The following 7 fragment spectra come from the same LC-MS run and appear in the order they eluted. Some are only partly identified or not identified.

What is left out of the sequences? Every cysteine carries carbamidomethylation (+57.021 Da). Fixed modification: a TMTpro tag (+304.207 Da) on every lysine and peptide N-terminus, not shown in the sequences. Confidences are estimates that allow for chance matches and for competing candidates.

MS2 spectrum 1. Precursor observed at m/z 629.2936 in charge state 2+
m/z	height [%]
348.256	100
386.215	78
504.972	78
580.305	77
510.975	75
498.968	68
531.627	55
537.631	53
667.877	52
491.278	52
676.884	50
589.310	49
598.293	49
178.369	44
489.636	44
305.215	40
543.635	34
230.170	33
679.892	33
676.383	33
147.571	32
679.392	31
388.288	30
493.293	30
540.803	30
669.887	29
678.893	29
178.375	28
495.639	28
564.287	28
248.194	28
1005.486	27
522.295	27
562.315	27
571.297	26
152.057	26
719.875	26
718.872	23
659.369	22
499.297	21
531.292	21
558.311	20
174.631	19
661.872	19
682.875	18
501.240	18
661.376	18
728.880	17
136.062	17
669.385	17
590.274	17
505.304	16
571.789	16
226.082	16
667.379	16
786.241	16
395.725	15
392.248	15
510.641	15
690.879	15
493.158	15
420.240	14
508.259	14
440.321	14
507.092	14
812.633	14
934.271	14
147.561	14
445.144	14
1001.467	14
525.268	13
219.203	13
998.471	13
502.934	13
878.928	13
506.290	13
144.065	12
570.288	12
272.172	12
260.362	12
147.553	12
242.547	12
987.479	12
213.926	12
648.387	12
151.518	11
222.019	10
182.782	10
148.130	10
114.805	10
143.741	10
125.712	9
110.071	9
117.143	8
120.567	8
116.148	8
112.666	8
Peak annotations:
272.172: y2
386.215: y4
501.240: y5
598.293: y6
392.248: b1
493.293: b2
562.315: b3-H3PO4
659.369: b4-H3PO4
580.305: prec-H3PO4++
305.215: cleaved tag
Peptide call: STS[+79.9663]PDGGPR
Assignment confidence: 0.90
Modifications: phosphorylation on S3; Elemental formula: C42[13C]7H82N13[15N]2O21P; Calculated monoisotopic mass: 1256.5723 Da; Bonds covered: 6 of 8; Protein: GRB10-interacting GYF protein 1 (Gigyf1, Q99MR1)

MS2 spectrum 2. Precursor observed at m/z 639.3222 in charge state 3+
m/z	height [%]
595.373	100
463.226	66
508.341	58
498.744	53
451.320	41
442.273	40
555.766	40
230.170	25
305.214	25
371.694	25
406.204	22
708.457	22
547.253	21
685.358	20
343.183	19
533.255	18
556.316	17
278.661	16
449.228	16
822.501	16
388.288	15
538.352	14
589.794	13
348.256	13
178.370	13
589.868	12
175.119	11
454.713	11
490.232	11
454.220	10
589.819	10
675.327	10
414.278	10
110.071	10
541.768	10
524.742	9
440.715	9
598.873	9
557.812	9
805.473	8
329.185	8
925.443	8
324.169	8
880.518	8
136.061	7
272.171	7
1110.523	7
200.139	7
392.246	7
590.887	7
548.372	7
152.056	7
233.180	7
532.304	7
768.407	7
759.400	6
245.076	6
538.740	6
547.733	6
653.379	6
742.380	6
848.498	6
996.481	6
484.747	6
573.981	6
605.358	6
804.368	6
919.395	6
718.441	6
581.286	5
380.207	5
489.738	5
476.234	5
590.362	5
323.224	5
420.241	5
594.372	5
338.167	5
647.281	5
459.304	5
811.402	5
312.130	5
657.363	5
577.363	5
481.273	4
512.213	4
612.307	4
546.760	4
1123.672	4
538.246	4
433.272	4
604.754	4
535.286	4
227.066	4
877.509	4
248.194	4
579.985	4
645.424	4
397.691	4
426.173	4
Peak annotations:
451.320: y1
508.341: y2
595.373: y3
708.457: y4
822.501: y5
454.220: y10+++
442.273: b1
556.316: b2
278.661: b2++
685.358: b3
343.183: b3++
742.380: b4
371.694: b4++
512.213: b6++
547.733: b7++
604.754: b8++
577.363: y3-H2O
805.473: y5-NH3
811.402: b5-H3PO4
406.204: b5-H3PO4++
925.443: b6-H3PO4
463.226: b6-H3PO4++
996.481: b7-H3PO4
498.744: b7-H3PO4++
1110.523: b8-H3PO4
555.766: b8-H3PO4++
612.307: b9-H3PO4++
414.278: a1
657.363: a3
110.071: immonium H
305.214: cleaved tag
Peptide call: HNEGS[+79.9663]NANISGK
Assignment confidence: 0.99
Modifications: phosphorylation on S5; Elemental formula: C64[13C]14H129N20[15N]4O29P; Calculated monoisotopic mass: 1914.9446 Da; Bonds covered: 10 of 11; Protein: Protein FAM83F (Fam83f, Q3UKU4)

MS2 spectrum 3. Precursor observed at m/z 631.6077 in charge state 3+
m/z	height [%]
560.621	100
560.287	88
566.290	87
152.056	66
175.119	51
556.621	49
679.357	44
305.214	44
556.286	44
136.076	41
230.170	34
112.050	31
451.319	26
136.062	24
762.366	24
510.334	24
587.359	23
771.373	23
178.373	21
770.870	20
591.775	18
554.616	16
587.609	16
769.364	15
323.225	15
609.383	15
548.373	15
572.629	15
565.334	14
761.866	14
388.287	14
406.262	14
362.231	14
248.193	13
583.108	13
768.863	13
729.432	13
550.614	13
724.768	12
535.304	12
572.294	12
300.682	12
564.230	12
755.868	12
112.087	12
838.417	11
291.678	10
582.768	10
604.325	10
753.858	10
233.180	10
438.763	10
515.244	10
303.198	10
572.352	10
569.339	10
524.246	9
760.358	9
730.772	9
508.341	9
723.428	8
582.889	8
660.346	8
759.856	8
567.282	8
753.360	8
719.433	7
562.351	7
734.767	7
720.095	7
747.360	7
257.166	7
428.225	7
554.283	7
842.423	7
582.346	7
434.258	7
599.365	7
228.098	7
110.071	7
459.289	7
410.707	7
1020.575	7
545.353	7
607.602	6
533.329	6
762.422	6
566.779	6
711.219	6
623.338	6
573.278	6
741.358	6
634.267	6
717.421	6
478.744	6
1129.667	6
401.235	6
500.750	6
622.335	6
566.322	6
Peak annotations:
175.119: y1
406.262: b1
535.304: b2
622.335: b3
679.357: b4
842.423: b5
257.166: y4-H3PO4++
300.682: y5-H3PO4++
604.325: b3-H2O
112.087: immonium R-NH3
136.076: immonium Y
305.214: cleaved tag
Peptide call: TESGYGS[+79.9663]ESS[+79.9663]LRR
Assignment confidence: 0.55
Not ruled out: TESGYGS[+79.9663]ES[+79.9663]SLRR (0.20); TESGYGSES[+79.9663]S[+79.9663]LRR (0.10)
These differ only in where the modification sits.
Protein: Ceramide transfer protein (Cert1, Q9EQG9)

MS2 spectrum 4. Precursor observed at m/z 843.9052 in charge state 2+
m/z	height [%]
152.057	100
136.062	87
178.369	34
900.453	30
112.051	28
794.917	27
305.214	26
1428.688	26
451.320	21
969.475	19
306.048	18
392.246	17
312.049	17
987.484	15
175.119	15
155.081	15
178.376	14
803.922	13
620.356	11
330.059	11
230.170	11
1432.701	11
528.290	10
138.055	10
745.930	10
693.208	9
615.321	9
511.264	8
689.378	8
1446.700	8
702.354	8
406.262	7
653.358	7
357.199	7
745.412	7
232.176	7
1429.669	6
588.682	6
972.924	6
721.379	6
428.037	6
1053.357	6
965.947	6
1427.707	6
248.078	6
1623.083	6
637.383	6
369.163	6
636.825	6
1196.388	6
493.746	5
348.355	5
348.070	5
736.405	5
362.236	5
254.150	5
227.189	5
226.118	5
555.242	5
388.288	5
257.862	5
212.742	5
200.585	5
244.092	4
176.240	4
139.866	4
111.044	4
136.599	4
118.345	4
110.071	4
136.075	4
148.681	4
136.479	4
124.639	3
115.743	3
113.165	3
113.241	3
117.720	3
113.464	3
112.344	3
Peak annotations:
175.119: y1
528.290: y6
615.321: y7
702.354: y8
900.453: y10
392.246: b1
620.356: b3
511.264: y6-NH3
969.475: y11-H3PO4
689.378: b4-H3PO4
794.917: prec-H3PO4++
305.214: cleaved tag
Peptide call: SLDS[+79.9663]PTSSPGAGAR
Assignment confidence: 0.99
Modifications: phosphorylation on S4; Elemental formula: C60[13C]7H113N18[15N]2O28P; Calculated monoisotopic mass: 1685.7946 Da; Bonds covered: 7 of 13; Protein: GEM-interacting protein (Gmip, Q6PGG2)

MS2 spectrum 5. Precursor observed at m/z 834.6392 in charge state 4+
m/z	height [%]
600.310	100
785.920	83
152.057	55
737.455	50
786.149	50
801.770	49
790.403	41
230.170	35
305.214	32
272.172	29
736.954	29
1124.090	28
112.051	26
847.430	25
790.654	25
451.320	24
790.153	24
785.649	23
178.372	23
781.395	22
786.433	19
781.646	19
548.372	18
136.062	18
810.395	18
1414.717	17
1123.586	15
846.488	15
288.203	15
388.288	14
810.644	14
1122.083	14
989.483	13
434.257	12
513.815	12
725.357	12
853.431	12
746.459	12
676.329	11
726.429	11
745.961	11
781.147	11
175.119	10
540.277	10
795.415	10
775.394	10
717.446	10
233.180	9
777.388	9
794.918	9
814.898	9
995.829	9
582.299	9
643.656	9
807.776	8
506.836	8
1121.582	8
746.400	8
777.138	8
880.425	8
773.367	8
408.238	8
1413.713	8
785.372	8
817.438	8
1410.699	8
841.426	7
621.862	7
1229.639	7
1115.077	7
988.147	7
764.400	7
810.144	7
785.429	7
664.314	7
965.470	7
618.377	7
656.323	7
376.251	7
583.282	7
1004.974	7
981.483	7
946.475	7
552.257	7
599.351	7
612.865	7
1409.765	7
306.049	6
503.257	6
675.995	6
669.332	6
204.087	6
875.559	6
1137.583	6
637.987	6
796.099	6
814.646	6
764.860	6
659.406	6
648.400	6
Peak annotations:
175.119: y1
503.257: y5
600.310: y6
376.251: b1
664.314: b9++
582.299: y6-H2O
583.282: y6-NH3
669.332: y7-H3PO4
781.395: b4-NH3
408.238: b5-H3PO4++
540.277: b7-H2O++
1229.639: b9-H3PO4
810.144: prec-H3PO4++++
305.214: cleaved tag
810.395: prec-H3PO4++++ isotope
810.644: prec-H3PO4++++ 2nd isotope
Peptide call: ARS[+79.9663]VDALDDINRPGSTESGRSS[+79.9663]PPSSGR
Assignment confidence: 0.75

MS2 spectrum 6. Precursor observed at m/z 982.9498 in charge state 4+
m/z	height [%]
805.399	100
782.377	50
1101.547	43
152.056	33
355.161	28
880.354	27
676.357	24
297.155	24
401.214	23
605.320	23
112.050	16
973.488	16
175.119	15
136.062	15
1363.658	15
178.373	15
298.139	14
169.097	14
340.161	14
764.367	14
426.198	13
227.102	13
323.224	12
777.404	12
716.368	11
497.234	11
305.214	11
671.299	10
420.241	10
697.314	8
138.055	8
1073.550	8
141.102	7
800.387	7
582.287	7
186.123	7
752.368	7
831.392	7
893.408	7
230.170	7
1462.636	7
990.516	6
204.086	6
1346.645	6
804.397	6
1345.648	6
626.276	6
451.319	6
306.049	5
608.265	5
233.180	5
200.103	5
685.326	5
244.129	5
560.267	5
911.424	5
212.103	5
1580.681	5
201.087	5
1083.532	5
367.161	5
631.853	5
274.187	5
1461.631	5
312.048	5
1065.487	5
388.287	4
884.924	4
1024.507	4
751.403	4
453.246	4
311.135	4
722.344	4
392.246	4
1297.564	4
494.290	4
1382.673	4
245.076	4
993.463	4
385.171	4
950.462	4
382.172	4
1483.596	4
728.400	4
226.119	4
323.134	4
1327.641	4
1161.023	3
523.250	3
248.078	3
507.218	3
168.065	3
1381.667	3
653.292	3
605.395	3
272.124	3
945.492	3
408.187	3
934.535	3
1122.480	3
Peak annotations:
175.119: y1
401.214: y3
880.354: y8
1122.480: y10
1461.631: y13
420.241: b1
605.320: b3
676.357: b4
805.399: b5
973.488: b7
1101.547: b8
1327.641: b10
685.326: y7-H3PO4
782.377: y8-H3PO4
911.424: y9-H3PO4
1024.507: y10-H3PO4
1363.658: y13-H3PO4
1083.532: b8-H2O
392.246: a1
777.404: a5
945.492: a7
1073.550: a8
226.119: internal PGA
272.124: internal AAE
297.155: internal PAQ
298.139: internal AEP
340.161: internal QPN
355.161: internal QPE
385.171: internal PAES
426.198: internal QAEP
453.246: internal PNQL
497.234: internal PEQAA
523.250: internal PAQPE
582.287: internal PNQLE
626.276: internal PEQAAE
305.214: cleaved tag
1462.636: y13 isotope
Peptide call: DGQAEPAQPEQAAEAPAESSAQPNQLEPGASS[+79.9663]PER
Assignment confidence: 0.75
Not ruled out: DGQAEPAQPEQAAEAPAESSAQPNQLEPGAS[+79.9663]SPER (0.15)
These differ only in where the modification sits.
Protein: Zinc finger and BTB domain-containing protein 20 (Zbtb20, Q8K0L9)

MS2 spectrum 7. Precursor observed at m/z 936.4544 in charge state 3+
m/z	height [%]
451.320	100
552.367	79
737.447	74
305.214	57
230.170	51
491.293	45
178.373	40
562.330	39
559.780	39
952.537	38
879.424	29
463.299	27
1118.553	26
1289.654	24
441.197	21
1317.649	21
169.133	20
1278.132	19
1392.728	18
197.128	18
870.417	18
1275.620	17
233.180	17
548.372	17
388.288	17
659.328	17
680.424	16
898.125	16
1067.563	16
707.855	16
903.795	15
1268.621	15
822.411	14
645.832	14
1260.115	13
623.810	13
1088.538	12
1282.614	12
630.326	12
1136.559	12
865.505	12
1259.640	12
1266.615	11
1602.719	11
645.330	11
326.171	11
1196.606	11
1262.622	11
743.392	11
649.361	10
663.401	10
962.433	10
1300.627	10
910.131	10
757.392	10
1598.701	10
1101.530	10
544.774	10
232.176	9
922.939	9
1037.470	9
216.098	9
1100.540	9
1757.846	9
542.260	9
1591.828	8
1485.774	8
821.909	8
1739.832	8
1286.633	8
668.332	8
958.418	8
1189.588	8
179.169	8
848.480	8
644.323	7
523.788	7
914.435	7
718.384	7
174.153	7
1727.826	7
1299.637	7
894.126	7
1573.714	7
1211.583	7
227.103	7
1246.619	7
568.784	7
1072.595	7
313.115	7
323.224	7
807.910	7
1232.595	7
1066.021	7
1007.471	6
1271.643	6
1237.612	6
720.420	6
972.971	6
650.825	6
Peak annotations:
451.320: y1
552.367: y2
680.424: y3
737.447: y4
865.505: y5
952.537: y6
1067.563: y7
1196.606: y8
1392.728: y10
1591.828: y13
491.293: b1
562.330: b2
649.361: b3
663.401: y3-NH3
720.420: y4-NH3
848.480: y5-NH3
718.384: b4-H3PO4
1118.553: b7-H3PO4
559.780: b7-H3PO4++
1189.588: b8-H3PO4
1246.619: b9-H3PO4
623.810: b9-H3PO4++
1317.649: b10-H3PO4
659.328: b10-H3PO4++
707.855: b11-H3PO4++
757.392: b12-H3PO4++
821.909: b13-H3PO4++
1757.846: b14-H3PO4
879.424: b14-H3PO4++
922.939: b15-H3PO4++
463.299: a1
903.795: prec-H3PO4+++
169.133: internal PV-CO
197.128: internal PV
216.098: internal SQ
326.171: internal PVE
441.197: internal PVED
305.214: cleaved tag
822.411: b13-H3PO4++ isotope
Peptide call: WASS[+79.9663]REDAGAPVEDSQGQTK
Assignment confidence: 0.95
Modifications: phosphorylation on S4; Elemental formula: C103[13C]14H186N29[15N]4O44P; Calculated monoisotopic mass: 2806.3420 Da; Bonds covered: 13 of 19; Protein: Secretogranin-1 (Chgb, P16014)

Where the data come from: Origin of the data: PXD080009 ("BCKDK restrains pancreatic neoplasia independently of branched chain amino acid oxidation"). Origin (species): Mus musculus. Pancreas ground under liquid nitrogen, lysed with SDC, S-trap tryptic digestion, TMTpro 16-plex labelling, Fe-NTA phosphopeptide enrichment, nanoLC Orbitrap Fusion Lumos with FAIMS, DDA hrMS2. Recorded for this sample: material: pancreas tissue; extract: phosphopeptide enrichment (Fe-NTA). Digested with trypsin. Which instrument and fragmentation? Orbitrap Fusion Lumos and HCD.